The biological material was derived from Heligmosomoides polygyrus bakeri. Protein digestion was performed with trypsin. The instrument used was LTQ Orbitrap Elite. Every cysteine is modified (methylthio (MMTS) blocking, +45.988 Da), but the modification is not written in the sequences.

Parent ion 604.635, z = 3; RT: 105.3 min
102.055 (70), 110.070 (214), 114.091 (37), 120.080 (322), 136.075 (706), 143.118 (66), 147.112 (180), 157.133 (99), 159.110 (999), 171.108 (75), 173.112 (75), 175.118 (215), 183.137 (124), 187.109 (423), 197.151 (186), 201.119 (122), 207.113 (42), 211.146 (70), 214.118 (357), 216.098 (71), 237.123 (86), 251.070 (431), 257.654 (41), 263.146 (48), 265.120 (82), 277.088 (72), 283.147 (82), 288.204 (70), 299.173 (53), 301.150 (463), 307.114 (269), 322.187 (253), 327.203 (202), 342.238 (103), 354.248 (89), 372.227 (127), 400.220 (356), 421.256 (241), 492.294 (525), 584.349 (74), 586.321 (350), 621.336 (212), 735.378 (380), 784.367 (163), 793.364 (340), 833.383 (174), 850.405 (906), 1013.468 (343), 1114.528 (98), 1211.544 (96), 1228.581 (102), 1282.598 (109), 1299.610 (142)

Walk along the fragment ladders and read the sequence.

A precursor at m/z 604.635 with charge 3+ means a neutral mass of 1810.883 Da.

Series: y; read from: C-terminus; start: water plus a proton (19.018):
y1 175.118: +156.100 = R
y2 322.187: +147.069 = F
y3 421.256: +99.069 = V
y4 492.294: +71.038 = A
y5 621.336: +129.042 = E
y6 735.378: +114.042 = N
y7 850.405: +115.027 = D
y8 1013.468: +163.063 = Y
y9 1114.528: +101.060 = T
y11 1299.610: +185.082 = a gap, perhaps A + N, or G + Q
Remainder from the last y ion to MH+: 512.28 = an unread stretch

Beginning at a proton (1.007), read the b ions from the N-terminus:
b2 187.109: +186.102 = a gap, perhaps S + V
b3 301.150: +114.041 = N
b4 400.220: +99.070 = V
b6 584.349: +184.129 = a gap, perhaps A + L/I

Between the cleavages of b 400.220 and y 1299.610, by the precursor mass: 113.07 = L/I
Between the cleavages of b 584.349 and y 1299.610, by the precursor mass: 71.06 = A
Between the cleavages of b 584.349 and y 1114.528, by the precursor mass: 114.02 = N

Partial sequence: (186.102 Da)NVLANTYDNEAVFR. Leu and Ile weigh the same, so both are written L.

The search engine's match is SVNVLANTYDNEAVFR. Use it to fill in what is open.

186.102 = SV (calculated 186.100)
Its calculated mass is 1810.885 Da, and the precursor gives 1810.883.

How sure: 0.99
Fragment annotation: 850.405 y7, 136.075 imm. Y, 492.294 y4, 301.150 b3, 187.109 b2, 735.378 y6, 214.118 internal-VN, 400.220 b4, 1013.468 y8, 120.080 imm. F, 322.187 y2, 421.256 y3, 175.118 y1, 621.336 y5, 327.203 internal-NVL, 833.383 y7-NH3, 1299.610 y11, 372.227 a4, 1114.528 y9, 1211.544 y10-NH3, 237.123 internal-TY-CO, 265.120 internal-TY, 584.349 b6, 216.098 internal-NT, 102.055 imm. E, 299.173 internal-LAN